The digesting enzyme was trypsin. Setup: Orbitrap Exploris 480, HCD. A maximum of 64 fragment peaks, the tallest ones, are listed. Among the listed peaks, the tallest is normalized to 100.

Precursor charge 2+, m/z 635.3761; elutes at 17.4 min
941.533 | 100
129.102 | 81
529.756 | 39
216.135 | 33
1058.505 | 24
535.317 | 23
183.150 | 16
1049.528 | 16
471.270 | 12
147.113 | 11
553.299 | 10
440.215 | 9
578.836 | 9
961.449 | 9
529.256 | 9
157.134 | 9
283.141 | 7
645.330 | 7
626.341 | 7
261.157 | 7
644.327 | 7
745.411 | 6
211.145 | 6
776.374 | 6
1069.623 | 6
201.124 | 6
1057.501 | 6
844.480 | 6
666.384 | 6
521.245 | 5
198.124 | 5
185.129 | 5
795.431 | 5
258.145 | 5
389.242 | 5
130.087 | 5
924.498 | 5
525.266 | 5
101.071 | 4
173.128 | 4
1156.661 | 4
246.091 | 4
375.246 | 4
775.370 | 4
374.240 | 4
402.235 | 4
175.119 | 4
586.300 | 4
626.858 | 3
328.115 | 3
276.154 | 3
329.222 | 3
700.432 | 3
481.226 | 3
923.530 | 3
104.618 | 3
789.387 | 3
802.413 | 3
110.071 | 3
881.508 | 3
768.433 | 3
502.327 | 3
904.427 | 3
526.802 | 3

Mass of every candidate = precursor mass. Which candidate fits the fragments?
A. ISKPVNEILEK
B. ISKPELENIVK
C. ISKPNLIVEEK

The answer is A. Matches among the b and y ions: 16 for A, 10 for B and 11 for C.

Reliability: very strong, 99%
Labelled peaks: [(941.533, "y8"), (129.102, "y1-H2O"), (535.317, "y9++"), (471.270, "y8++"), (147.113, "y1"), (553.299, "int. PVNEI"), (440.215, "int. PVNE"), (578.836, "y10++"), (745.411, "y6"), (1069.623, "y9"), (201.124, "b2"), (844.480, "y7"), (666.384, "int. PVNEIL"), (258.145, "y2-H2O"), (389.242, "y3"), (130.087, "y1-NH3"), (924.498, "y8-NH3"), (173.128, "a2"), (1156.661, "y10"), (626.858, "precursor-NH3++"), (276.154, "y2"), (329.222, "b3"), (923.530, "y8-H2O"), (881.508, "b8"), (768.433, "b7"), (502.327, "y4"), (526.802, "y9-NH3++")]